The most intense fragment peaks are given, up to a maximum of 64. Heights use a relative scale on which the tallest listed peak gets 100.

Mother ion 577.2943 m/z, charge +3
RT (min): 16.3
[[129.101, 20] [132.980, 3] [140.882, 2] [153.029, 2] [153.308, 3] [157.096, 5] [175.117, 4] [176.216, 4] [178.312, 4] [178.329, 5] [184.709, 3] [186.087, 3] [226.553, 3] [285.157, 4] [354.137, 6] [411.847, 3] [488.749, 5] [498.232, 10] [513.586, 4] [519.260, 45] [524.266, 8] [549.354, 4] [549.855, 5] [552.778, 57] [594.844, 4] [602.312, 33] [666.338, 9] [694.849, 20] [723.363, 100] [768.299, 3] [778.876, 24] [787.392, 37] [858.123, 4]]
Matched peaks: 129.101: a2 | 157.096: b2 | 175.117: y1 | 186.087: int. QG | 285.157: b3 | 488.749: y10²⁺ | 524.266: y11²⁺ | 552.778: y12²⁺ | 602.312: y13²⁺ | 666.338: y14²⁺ | 694.849: y15²⁺ | 723.363: y16²⁺ | 778.876: y17-NH3²⁺ | 787.392: y17²⁺
Suggested sequence: GVQGGQVGAGSATANSGRR
How sure: 0.99
Not ruled out: none in contention
Theoretical neutral mass: 1728.8616 Da; Error: -0.3 ppm; Intensity explained: 74%; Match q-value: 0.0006; Observed mass: 1728.861 Da; Order not fixed by the main ion series: G1-V2, G10-R18

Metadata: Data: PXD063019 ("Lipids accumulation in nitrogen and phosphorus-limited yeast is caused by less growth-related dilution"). Species listed for the study: Yarrowia lipolytica and Rhodotorula toruloides. Conditions of this sample: strain: IFO0880; material: cells; method: label-free data-dependent acquisition, Orbitrap Fusion Lumos. Digestion protease: trypsin. Precursor fragmentation: HCD.